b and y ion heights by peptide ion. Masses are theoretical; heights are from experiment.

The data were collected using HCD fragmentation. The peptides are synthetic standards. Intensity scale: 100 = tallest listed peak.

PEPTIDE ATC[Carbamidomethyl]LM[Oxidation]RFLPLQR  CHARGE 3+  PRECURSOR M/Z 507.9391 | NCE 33
(173.092,15.3) = b2
(175.119,10.9) = y1
(257.161,16.0) = y4²⁺
(303.178,4.8) = y2
(313.703,0.6) = y5²⁺
(333.123,1.9) = b3
(375.175,3.9) = b6²⁺
(416.262,9.0) = y3
(446.207,0.6) = b4
(448.710,1.7) = b7²⁺
(465.288,4.7) = y7²⁺
(513.314,100.0) = y4
(538.805,10.7) = y8²⁺
(595.347,22.1) = y9²⁺
(626.398,6.0) = y5
(675.363,53.4) = y10²⁺
(725.887,13.6) = y11²⁺
(749.343,2.5) = b6
(773.467,4.1) = y6
(896.412,4.4) = b7
(1009.496,2.2) = b8

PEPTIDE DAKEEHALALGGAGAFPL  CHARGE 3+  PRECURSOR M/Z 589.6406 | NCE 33
(132.102,10.7) = y1
(187.071,3.3) = b2
(229.155,100.0) = y2
(315.166,1.0) = b3
(355.659,1.1) = b6²⁺
(376.223,3.5) = y3
(391.177,2.1) = b7²⁺
(444.209,0.5) = b4
(447.719,2.9) = b8²⁺
(483.238,5.7) = b9²⁺
(504.282,0.9) = y5
(539.780,2.8) = b10²⁺
(568.291,3.2) = b11²⁺
(596.801,6.5) = b12²⁺
(632.340,4.0) = y7
(660.831,12.2) = b14²⁺
(696.349,5.4) = b15²⁺
(710.310,1.0) = b6
(781.348,1.6) = b7
(965.469,2.4) = b9
(1078.553,1.9) = b10

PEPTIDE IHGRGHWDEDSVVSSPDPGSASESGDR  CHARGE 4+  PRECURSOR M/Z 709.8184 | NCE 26
(175.119,19.5) = y1
(251.150,6.8) = b2
(434.199,26.9) = y4
(481.712,100.0) = y10²⁺
(563.242,14.2) = y5
(587.752,12.8) = y12²⁺
(602.268,6.8) = b10²⁺
(631.268,8.2) = y13²⁺
(645.784,16.3) = b11²⁺
(650.274,43.0) = y6
(676.977,8.2) = b19³⁺
(695.318,64.0) = b12²⁺
(721.311,24.7) = y7
(744.853,51.9) = b13²⁺
(788.369,21.2) = b14²⁺
(808.343,8.6) = y8
(831.885,23.8) = b15²⁺
(865.365,35.9) = y9
(937.924,73.1) = b17²⁺
(962.417,48.9) = y10
(1077.444,6.4) = y11
(1174.497,8.1) = y12
(1203.529,7.1) = b10

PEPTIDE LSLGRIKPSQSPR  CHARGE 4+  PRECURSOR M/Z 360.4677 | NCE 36
(175.119,58.1) = y1
(201.123,27.1) = b2
(272.172,33.8) = y2
(336.177,9.9) = y6²⁺
(359.204,37.5) = y3
(487.262,39.0) = y4
(527.330,6.2) = b5
(563.328,44.5) = y10²⁺
(574.294,100.0) = y5
(619.870,11.1) = y11²⁺
(671.347,86.5) = y6
(799.442,8.2) = y7
(912.526,5.5) = y8

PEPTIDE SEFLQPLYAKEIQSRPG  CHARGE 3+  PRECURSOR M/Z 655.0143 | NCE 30
(173.092,5.1) = y2
(217.082,46.8) = b2
(329.188,2.8) = y6²⁺
(329.193,2.8) = y3
(364.150,35.4) = b3
(416.225,5.1) = y4
(457.756,2.6) = y8²⁺
(477.234,6.4) = b4
(493.275,3.5) = y9²⁺
(544.284,8.3) = y5
(574.807,12.1) = y10²⁺
(605.293,1.5) = b5
(631.349,6.0) = y11²⁺
(657.368,8.8) = y6
(679.875,100.0) = y12²⁺
(743.904,8.9) = y13²⁺
(786.410,12.4) = y7
(800.446,13.1) = y14²⁺
(873.981,21.6) = y15²⁺
(914.505,9.1) = y8
(985.543,9.1) = y9
(1148.606,6.3) = y10
(1261.690,1.7) = y11
(1358.743,9.3) = y12

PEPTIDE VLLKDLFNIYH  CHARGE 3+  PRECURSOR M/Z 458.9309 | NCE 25
(156.077,63.4) = y1
(213.160,39.1) = b2
(216.616,1.1) = y3²⁺
(273.637,1.8) = y4²⁺
(285.186,0.9) = b5²⁺
(319.140,47.9) = y2
(326.244,1.9) = b3
(341.729,0.9) = b6²⁺
(347.171,2.2) = y5²⁺
(432.224,18.4) = y3
(454.339,0.8) = b4
(472.284,0.3) = b8²⁺
(525.274,50.0) = y8²⁺
(546.267,43.6) = y4
(569.366,7.8) = b5
(581.816,100.0) = y9²⁺
(638.358,50.9) = y10²⁺
(682.450,25.5) = b6
(693.336,19.3) = y5
(806.420,9.5) = y6
(829.518,4.6) = b7
(921.446,41.8) = y7
(943.561,2.4) = b8
(1049.542,6.7) = y8

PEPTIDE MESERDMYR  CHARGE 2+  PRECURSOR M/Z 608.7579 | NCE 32
(175.119,66.9) = y1
(261.090,34.2) = b2
(338.182,8.6) = y2
(348.122,5.3) = b3
(370.679,38.1) = y5²⁺
(374.650,1.4) = b6²⁺
(435.200,5.8) = y6²⁺
(440.170,1.6) = b7²⁺
(469.223,80.8) = y3
(477.165,1.1) = b4
(478.716,100.0) = y7²⁺
(543.238,8.9) = y8²⁺
(584.250,21.7) = y4
(633.266,8.7) = b5
(748.293,64.9) = b6
(879.333,16.5) = b7
(956.425,1.8) = y7
(1042.397,25.2) = b8

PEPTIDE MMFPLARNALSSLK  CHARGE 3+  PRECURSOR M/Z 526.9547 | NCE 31
(147.113,8.5) = y1
(260.197,3.4) = y2
(263.088,26.2) = b2
(347.229,2.5) = y3
(410.157,3.4) = b3
(434.261,3.6) = y4
(444.767,0.5) = y8²⁺
(480.285,2.6) = y9²⁺
(536.827,5.1) = y10²⁺
(547.345,1.1) = y5
(585.354,94.2) = y11²⁺
(618.382,0.8) = y6
(658.888,100.0) = y12²⁺
(724.408,38.6) = y13²⁺
(732.425,1.0) = y7
(888.526,0.3) = y8
(959.563,1.1) = y9
(1072.647,0.7) = y10
(1169.700,1.5) = y11

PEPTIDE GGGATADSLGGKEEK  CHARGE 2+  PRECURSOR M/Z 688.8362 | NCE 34
(147.113,21.0) = y1
(172.072,42.3) = b3
(243.109,33.3) = b4
(276.155,15.9) = y2
(344.156,31.6) = b5
(405.198,10.2) = y3
(415.194,12.0) = b6
(517.262,8.7) = y10²⁺
(530.221,14.1) = b7
(533.293,11.8) = y4
(567.786,45.1) = y11²⁺
(590.314,15.3) = y5
(603.304,18.7) = y12²⁺
(631.815,15.5) = y13²⁺
(647.336,82.9) = y6
(660.326,22.9) = y14²⁺
(760.420,22.6) = y7
(847.452,78.4) = y8
(962.479,89.0) = y9
(1033.516,100.0) = y10
(1134.564,73.1) = y11
(1230.560,9.9) = b14

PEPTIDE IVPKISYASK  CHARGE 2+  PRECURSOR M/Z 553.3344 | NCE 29
(147.113,3.9) = y1
(213.160,11.4) = b2
(234.145,2.9) = y2
(305.182,1.1) = y3
(398.732,3.0) = y7²⁺
(447.258,100.0) = y8²⁺
(468.245,1.1) = y4
(496.792,5.4) = y9²⁺
(555.277,5.3) = y5
(668.361,14.5) = y6
(796.456,4.7) = y7
(893.509,39.7) = y8

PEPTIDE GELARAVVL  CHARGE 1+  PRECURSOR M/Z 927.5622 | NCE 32
(187.071,8.5) = b2
(300.155,41.7) = b3
(371.193,27.1) = b4
(527.294,70.3) = b5
(557.377,10.9) = y5
(598.331,16.4) = b6
(628.414,7.1) = y6
(697.399,34.8) = b7
(741.498,100.0) = y7
(796.468,68.7) = b8

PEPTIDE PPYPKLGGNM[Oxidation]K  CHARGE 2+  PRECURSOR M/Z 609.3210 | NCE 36
(147.113,24.6) = y1
(195.113,29.0) = b2
(294.148,15.4) = y2
(358.176,57.9) = b3
(382.210,8.8) = y7²⁺
(408.191,5.9) = y3
(430.737,41.8) = y8²⁺
(455.229,3.1) = b4
(462.751,6.4) = b9²⁺
(465.213,4.0) = y4
(512.268,12.8) = y9²⁺
(522.234,27.4) = y5
(560.795,18.1) = y10²⁺
(583.324,11.6) = b5
(635.318,32.1) = y6
(696.408,7.3) = b6
(763.413,11.1) = y7
(810.451,8.0) = b8
(860.466,100.0) = y8
(924.494,23.3) = b9
(1023.529,13.6) = y9
(1120.582,20.1) = y10

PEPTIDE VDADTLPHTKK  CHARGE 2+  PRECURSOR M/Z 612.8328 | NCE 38
(147.113,9.7) = y1
(215.103,55.4) = b2
(275.208,7.2) = y2
(286.140,6.8) = b3
(305.687,2.2) = y5²⁺
(362.229,0.6) = y6²⁺
(376.255,22.0) = y3
(401.167,5.2) = b4
(412.753,1.8) = y7²⁺
(502.214,4.0) = b5
(505.785,3.6) = y9²⁺
(513.314,12.7) = y4
(563.299,4.2) = y10²⁺
(610.367,100.0) = y5
(615.298,0.6) = b6
(723.451,8.8) = y6
(824.499,18.9) = y7
(939.526,16.3) = y8
(1010.563,17.7) = y9
(1125.590,15.3) = y10